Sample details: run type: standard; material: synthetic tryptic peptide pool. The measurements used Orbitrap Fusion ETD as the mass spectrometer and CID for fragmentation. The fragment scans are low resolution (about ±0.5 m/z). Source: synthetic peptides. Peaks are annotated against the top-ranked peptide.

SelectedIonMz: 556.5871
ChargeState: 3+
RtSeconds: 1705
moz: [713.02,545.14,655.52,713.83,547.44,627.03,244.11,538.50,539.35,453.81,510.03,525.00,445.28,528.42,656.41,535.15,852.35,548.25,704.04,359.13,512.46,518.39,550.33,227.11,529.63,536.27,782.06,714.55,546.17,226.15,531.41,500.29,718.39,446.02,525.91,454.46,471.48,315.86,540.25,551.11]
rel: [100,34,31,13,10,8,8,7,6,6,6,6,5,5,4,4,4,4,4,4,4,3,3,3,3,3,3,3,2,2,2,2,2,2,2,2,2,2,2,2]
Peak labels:
m/z 445.28: y7(2+)
m/z 627.03: y10(2+)
m/z 655.52: y11(2+)
m/z 713.02: y12(2+)
m/z 244.11: b2
m/z 359.13: b3
m/z 226.15: b2-18
m/z 227.11: b2-17
m/z 545.14: b5-18
Call: DQDGFSEMQGERLR
Probability correct: 0.90
Chemical formula: C67H106N22O26S
Precursor error: +1.5 ppm
Explained intensity: 61%
Cleavages seen: 4 of 13
Residues whose order the peaks leave open: D1-Q2, F5-E7, M8-R14